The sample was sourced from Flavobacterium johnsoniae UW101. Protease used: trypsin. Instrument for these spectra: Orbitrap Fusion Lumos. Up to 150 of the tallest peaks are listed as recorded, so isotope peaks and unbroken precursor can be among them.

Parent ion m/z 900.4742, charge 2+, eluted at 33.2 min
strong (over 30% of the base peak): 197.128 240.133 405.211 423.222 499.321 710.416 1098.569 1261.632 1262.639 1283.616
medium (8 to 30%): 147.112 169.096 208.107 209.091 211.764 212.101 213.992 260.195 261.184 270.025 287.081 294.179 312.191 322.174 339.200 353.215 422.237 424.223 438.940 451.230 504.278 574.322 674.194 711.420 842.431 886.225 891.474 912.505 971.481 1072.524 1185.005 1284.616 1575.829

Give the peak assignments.
y1	147.11
y2	260.20
y5	499.32
y7	710.42
y9	912.51
y11	1098.57
y12	1261.63
b3	339.20
b2-H2O	208.11
b2-NH3	209.09
b3-NH3	322.17
b4-H2O	422.24
b4-NH3	423.22
b9-H2O	971.48
b10-H2O	1072.52
b12-H2O	1283.62
p-H2O^2+	891.47
internal PA	169.10
internal PN	212.10
internal PAA	240.13
internal PIT-H2O	294.18
internal PIT	312.19
internal PAAL	353.22
internal PNPAA	451.23
internal PITVY	574.32
b4-NH3 isotope	424.22
y7 isotope	711.42
y12 isotope	1262.64
b12-H2O isotope	1284.62

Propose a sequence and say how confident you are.
QPITVYGETTPNPAALK
Posterior probability: 99%
Runners-up: none close